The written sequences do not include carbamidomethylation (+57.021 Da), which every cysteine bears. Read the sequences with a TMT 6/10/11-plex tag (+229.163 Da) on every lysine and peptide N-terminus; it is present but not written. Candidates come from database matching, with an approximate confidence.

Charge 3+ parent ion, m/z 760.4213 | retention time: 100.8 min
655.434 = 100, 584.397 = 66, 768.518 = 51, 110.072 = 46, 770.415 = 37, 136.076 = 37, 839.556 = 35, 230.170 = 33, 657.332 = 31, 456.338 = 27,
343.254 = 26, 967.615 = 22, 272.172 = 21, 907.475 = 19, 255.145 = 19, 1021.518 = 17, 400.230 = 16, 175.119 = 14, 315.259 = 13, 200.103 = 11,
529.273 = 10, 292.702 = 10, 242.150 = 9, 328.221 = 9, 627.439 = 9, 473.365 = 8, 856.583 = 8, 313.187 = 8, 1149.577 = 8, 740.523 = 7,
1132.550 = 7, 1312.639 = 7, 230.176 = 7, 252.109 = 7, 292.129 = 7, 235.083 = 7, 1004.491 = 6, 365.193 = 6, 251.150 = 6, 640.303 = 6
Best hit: LLQALAQYQNHLQEQPR (confidence 99%)
Molecular formula: C98[13C]4H164N29[15N]O29 | Bonds covered: 16 of 16 | Protein: Myb-binding protein 1A (MYBBP1A, Q9BQG0) | Position in protein: 162-178 | Stretches of unproven order: none
Fragment annotation:
655.434 = 100 b4+, 584.397 = 66 b3+, 768.518 = 51 b5+, 110.072 = 46 imm. H, 770.415 = 37 y6+, 136.076 = 37 imm. Y, 839.556 = 35 b6+, 230.170 = 33 tag ion, 657.332 = 31 y5+, 456.338 = 27 b2+,
343.254 = 26 b1+, 967.615 = 22 b7+, 272.172 = 21 y2+, 907.475 = 19 y7+, 255.145 = 19 y2-NH3+, 1021.518 = 17 y8+, 400.230 = 16 y3+, 175.119 = 14 y1+, 315.259 = 13 a1+, 200.103 = 11 int QA,
529.273 = 10 y4+, 292.702 = 10 ?, 242.150 = 9 int LQ, 328.221 = 9 ?, 627.439 = 9 a4+, 473.365 = 8 ?, 856.583 = 8 ?, 313.187 = 8 int LQA, 1149.577 = 8 y9+, 740.523 = 7 a5+,
1132.550 = 7 y9-NH3+, 1312.639 = 7 y10+, 230.176 = 7 ?, 252.109 = 7 int NH, 292.129 = 7 int QY, 235.083 = 7 ?, 1004.491 = 6 y8-NH3+, 365.193 = 6 int NHL, 251.150 = 6 int HL, 640.303 = 6 y5-NH3+

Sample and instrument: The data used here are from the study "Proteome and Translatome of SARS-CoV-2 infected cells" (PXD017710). Sample from Homo sapiens. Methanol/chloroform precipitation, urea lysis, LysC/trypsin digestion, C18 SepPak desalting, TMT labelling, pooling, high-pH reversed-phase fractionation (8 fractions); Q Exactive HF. Sample details: run type: fraction series; material: cells; fraction: 7. The digesting enzyme was trypsin. MS2 spectra: HCD, acquired on Q Exactive HF.